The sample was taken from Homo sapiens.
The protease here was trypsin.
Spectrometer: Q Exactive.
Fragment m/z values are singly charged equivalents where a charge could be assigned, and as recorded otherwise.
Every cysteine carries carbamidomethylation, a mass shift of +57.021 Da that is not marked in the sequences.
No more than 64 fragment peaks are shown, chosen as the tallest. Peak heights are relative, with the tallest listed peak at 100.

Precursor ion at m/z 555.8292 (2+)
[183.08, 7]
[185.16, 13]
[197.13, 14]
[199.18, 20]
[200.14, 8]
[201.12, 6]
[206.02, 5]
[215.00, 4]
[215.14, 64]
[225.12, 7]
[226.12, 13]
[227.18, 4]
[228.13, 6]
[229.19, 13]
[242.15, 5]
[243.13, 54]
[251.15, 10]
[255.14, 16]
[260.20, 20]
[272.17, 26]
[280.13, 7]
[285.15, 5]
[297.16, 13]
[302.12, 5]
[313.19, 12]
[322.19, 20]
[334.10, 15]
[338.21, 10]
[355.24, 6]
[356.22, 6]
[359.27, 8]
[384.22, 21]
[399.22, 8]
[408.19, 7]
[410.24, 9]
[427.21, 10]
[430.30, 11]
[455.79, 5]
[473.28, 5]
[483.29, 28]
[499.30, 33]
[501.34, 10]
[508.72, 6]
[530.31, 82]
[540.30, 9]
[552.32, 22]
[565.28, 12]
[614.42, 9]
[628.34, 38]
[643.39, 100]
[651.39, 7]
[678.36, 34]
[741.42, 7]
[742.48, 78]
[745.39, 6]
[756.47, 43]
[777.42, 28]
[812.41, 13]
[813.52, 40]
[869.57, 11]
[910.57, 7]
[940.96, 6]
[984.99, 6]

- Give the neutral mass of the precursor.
  1109.644 Da, i.e. (m/z − 1.00728) × 2.

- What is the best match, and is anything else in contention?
  EAPAGALAAVLK
Confidence: 0.99

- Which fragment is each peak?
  {"260.20": "y2", "359.27": "y3", "430.30": "y4", "501.34": "y5", "614.42": "y6", "742.48": "y8", "813.52": "y9", "910.57": "y10", "455.79": "y10²⁺", "183.08": "b2-H2O", "280.13": "b3-H2O", "408.19": "b5-H2O"}